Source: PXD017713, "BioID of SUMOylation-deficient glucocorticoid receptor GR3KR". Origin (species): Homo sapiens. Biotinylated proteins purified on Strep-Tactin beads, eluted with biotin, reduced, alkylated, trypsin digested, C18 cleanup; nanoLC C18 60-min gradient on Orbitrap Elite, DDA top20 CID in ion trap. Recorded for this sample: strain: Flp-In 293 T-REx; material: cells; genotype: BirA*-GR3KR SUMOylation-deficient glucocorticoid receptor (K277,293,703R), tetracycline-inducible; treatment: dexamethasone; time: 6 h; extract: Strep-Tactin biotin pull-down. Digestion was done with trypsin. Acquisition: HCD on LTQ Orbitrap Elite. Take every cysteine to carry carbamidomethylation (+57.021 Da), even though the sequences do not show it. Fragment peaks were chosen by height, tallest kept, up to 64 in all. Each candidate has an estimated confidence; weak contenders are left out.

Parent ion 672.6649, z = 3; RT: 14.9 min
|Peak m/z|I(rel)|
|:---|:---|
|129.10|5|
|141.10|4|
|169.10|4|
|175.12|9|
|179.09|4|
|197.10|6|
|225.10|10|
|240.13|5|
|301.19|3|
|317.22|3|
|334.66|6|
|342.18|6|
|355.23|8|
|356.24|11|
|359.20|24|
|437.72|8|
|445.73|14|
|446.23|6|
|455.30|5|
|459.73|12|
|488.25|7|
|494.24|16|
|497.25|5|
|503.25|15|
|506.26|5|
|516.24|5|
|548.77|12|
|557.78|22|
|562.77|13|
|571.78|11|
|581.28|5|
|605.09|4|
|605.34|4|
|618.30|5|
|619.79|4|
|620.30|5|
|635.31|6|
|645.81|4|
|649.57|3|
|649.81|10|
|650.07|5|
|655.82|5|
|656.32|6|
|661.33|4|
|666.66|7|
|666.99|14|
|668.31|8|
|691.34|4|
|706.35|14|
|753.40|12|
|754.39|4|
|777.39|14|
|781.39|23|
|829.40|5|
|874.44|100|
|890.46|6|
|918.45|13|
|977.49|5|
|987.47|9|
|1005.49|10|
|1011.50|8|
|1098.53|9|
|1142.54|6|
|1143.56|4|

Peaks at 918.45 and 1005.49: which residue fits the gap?
It works out to 87.04, which fits serine (S) (residue mass 87.03).

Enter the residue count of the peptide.
18 residues in total.

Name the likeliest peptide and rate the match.
1) RAESHSLHSHPAAFEPSR 99%

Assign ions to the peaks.
874.44 = y8 | 359.20 = y3 | 781.39 = b7 | 494.24 = b9-H2O++ | 503.25 = b9++ | 777.39 = y7 | 706.35 = y6 | 666.99 = p-NH3+++ | 918.45 = b8 | 562.77 = b10-H2O++ | 753.40 = a7 | 459.73 = b8++ | 571.78 = b10++ | 225.10 = int. SH | 1005.49 = b9 | 1098.53 = y10 | 175.12 = y1 | 987.47 = b9-H2O | 1011.50 = y9 | 668.31 = b6 | 437.72 = y8++ | 666.66 = p-H2O+++ | 488.25 = y4 | 197.10 = int. SH-CO | 635.31 = y5 | 342.18 = y3-NH3 | 656.32 = b12++ isotope | 890.46 = a8 | 334.66 = b6++ | 1142.54 = b10 | 977.49 = a9 | 655.82 = b12++ | 240.13 = int. PAA | 581.28 = b5 | 829.40 = b15++ | 620.30 = b11++ | 497.25 = y9-H2O++ | 506.26 = y9++ | 516.24 = int. PAAFE | 618.30 = y11++ | 169.10 = int. PA | 691.34 = b13++ | 141.10 = int. PA-CO

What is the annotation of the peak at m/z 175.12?
Peak m/z 175.12 -> y1: the last residue (R), charge 1+.

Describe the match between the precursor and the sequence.
A theoretical m/z of 672.6647 puts the error at +0.3 ppm.

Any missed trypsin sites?
1; cleavage was missed after R1.

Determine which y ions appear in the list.
y1, y3, y4, y5, y6, y7, y8, y9, y10 and y11.